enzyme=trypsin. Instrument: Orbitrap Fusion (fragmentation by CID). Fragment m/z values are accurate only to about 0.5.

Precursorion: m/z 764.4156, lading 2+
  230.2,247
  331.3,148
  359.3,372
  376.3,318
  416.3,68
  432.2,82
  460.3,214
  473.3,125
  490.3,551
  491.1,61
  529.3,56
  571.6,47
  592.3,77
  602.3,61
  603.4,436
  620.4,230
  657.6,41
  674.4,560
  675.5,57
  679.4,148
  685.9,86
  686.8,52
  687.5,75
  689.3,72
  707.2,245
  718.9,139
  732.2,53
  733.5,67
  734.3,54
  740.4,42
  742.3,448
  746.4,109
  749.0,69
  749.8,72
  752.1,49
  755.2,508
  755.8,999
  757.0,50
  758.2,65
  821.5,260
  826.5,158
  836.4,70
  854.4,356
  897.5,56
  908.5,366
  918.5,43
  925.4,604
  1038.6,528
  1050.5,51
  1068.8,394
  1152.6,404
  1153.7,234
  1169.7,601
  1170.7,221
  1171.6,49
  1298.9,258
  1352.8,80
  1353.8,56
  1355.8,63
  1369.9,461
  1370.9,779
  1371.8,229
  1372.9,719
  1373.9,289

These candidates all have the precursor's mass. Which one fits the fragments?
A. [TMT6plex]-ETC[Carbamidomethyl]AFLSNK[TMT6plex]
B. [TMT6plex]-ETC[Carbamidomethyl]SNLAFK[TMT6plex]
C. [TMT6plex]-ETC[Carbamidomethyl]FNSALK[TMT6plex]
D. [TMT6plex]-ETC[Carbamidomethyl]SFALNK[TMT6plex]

D, i.e. [TMT6plex]-ETC[Carbamidomethyl]SFALNK[TMT6plex]. b and y ions that find a matching peak: 10 for A, 10 for B, 8 for C and 16 for D.

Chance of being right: 0.99
Identified fragments: 376.3: y1, 490.3: y2, 603.4: y3, 674.4: y4, 821.5: y5, 908.5: y6, 1068.8: y7, 1169.7: y8, 359.3: b1, 460.3: b2, 620.4: b3, 707.2: b4, 854.4: b5, 925.4: b6, 1038.6: b7, 1152.6: b8, 473.3: y2-NH3, 657.6: y4-NH3, 1050.5: y7-H2O, 602.3: b3-H2O, 689.3: b4-H2O, 836.4: b5-H2O, 331.3: a1, 432.2: a2, 592.3: a3, 679.4: a4, 826.5: a5, 897.5: a6, 755.8: parent-H2O(2+), 675.5: y4 13C, 1153.7: b8 13C, 1170.7: y8 13C